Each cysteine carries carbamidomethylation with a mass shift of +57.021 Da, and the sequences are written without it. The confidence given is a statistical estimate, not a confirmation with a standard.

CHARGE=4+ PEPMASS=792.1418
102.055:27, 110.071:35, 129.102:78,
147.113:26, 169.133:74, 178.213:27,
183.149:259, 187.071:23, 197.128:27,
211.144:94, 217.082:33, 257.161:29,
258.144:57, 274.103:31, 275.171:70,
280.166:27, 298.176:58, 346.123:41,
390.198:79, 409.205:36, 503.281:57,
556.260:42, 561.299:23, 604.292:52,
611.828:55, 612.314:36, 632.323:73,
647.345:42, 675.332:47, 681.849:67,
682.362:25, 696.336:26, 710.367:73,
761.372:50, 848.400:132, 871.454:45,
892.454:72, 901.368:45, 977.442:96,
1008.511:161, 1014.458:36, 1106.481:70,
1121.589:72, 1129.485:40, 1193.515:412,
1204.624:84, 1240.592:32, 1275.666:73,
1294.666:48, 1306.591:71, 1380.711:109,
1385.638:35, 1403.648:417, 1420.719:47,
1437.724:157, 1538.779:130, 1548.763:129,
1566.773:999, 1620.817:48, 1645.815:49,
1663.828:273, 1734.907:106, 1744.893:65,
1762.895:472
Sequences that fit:
#1 KSSVSDAPVHITASGEPVPISEESEELDQK (prob. 99%)
Share of listed intensity explained: 93% | Order not shown by the fragments: K1-D6, P8-V9
Annotation: immonium E 102.055; immonium H 110.071; y1-H2O 129.102; y1 147.113; PV-CO internal 169.133; PI-CO internal 183.149; DA internal 187.071; PV internal 197.128; PI internal 211.144; SE internal 217.082; y2-H2O 257.161; y2-NH3 258.144; SDA internal 274.103; y2 275.171; PIS-H2O internal 280.166; PIS internal 298.176; SEE internal 346.123; y3 390.198; y4 503.281; PISEE internal 556.260; b11++ 561.299; b6 604.292; b12++ 611.828; y5 632.323; b13++ 647.345; b7 675.332; b14-H2O++ 681.849; b15-H2O++ 710.367; y6 761.372; y7 848.400; b9 871.454; y8 977.442; b10 1008.511; y19-NH3++ 1014.458; y9 1106.481; b11 1121.589; y10 1193.515; b12-H2O 1204.624; b13-H2O 1275.666; y11 1306.591; b14 1380.711; y12-H2O 1385.638; y12 1403.648; b15-NH3 1420.719; b15 1437.724; a16 1538.779; b16-H2O 1548.763; b16 1566.773; b17-H2O 1645.815; b17 1663.828; a18 1734.907; b18-H2O 1744.893; b18 1762.895

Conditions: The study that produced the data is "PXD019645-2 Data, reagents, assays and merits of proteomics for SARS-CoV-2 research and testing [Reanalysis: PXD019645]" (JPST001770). Enzyme: trypsin. The instrument used was Orbitrap Fusion Lumos.